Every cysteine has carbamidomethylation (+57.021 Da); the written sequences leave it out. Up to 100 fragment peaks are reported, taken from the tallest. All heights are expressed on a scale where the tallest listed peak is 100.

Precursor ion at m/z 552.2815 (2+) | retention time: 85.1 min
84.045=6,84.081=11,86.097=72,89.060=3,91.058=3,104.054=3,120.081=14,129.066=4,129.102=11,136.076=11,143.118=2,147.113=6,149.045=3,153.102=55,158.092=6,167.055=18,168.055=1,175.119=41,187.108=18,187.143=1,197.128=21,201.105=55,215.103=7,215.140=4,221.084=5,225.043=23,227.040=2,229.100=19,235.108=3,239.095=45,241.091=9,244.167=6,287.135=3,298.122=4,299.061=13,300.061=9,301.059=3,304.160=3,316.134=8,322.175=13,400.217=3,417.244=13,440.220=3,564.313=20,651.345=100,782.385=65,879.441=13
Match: (-17.03)-QIPMSFLER
Conf.: 99%
Molecular formula: C50H78N12O14S; Monoisotopic mass: 1102.5481 Da; Precursor error: +0.3 ppm; Explained intensity: 64%
Peak annotations:
a1 84.045
imm. L/I 86.097
imm. M 104.054
imm. F 120.081
y1-NH3 158.092
y1 175.119
a2 197.128
internal-PM-CO 201.105
internal-PM 229.100
internal-SF 235.108
y2-NH3 287.135
internal-PMS-H2O 298.122
y2 304.160
internal-PMS 316.134
b3 322.175
y3-NH3 400.217
y3 417.244
y7^2 440.220
y4 564.313
y5 651.345
y6 782.385
y7 879.441

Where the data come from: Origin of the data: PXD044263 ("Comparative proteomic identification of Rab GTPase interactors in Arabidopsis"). The material is from Arabidopsis thaliana. Sample details: strain: Col-0; material: roots; treatment: naphthyl acetic acid; dose: 5 µM; time: 3 days after treatment (17 days growth); medium: 0.3x Murashige and Skoog, 1% sucrose, liquid; extract: anti-GFP co-immunoprecipitation of crosslinked microsomes. Proteins were proteolysed with trypsin. Acquired on Q Exactive.